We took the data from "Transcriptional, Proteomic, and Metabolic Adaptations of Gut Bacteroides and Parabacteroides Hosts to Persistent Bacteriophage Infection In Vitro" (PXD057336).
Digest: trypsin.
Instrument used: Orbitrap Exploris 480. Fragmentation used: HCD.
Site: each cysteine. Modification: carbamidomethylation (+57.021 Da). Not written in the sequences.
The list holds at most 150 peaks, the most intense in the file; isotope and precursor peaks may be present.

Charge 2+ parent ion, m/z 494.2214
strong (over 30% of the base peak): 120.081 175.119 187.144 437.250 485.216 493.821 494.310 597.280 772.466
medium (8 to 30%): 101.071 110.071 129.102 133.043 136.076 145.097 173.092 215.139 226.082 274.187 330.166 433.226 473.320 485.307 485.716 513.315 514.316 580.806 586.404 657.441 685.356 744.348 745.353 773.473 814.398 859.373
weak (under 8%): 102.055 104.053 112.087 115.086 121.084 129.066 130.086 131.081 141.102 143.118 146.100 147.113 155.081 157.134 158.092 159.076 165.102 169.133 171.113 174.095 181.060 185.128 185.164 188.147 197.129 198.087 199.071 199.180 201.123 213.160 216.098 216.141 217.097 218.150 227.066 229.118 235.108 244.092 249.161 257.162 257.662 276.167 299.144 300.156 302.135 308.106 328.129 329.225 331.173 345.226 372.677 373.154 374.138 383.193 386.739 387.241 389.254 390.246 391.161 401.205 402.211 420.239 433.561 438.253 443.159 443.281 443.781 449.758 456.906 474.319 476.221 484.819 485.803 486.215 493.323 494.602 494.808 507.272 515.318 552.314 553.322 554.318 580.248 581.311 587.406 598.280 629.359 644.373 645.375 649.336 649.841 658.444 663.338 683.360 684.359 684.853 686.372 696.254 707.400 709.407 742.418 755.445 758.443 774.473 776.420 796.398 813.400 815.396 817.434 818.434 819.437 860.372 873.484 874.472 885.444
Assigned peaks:
175.119 y1 +R
274.187 y2 +V
437.250 y3 +Y
597.280 y4 +C
299.144 y4²⁺
744.348 y5 +F
372.677 y5²⁺
859.373 y6 +D
244.092 b2 +QD
391.161 b3 +F
158.092 y1-NH3
257.162 y2-NH3
580.248 y4-NH3
226.082 b2-H2O
227.066 b2-NH3
373.154 b3-H2O
374.138 b3-NH3
101.071 a1
216.098 a2
485.216 precursor-H2O²⁺
112.087 immonium R-NH3
120.081 immonium F
133.043 immonium C(cam)
136.076 immonium Y
121.084 immonium F isotope
438.253 y3 isotope
485.716 precursor-H2O²⁺ isotope
486.215 precursor-H2O²⁺ 2nd isotope
598.280 y4 isotope
745.353 y5 isotope
860.372 y6 isotope
Sequences that fit: {"QDFCYVR": "99%"}
Calculated mass: 986.4280 Da; Precursor mass error: +0.2 ppm; Intensity explained: 33%; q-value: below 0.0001; Measured neutral mass: 986.428 Da; Residues the ladder does not order: none
Further peaks fit a co-eluting peptide: TLDALGLRK, 2+, precursor 493.80. Ions: y1 147.113, b2 215.139, b3 330.166, b4 401.205, y4 473.320, y5 586.404, y6 657.441, y7 772.466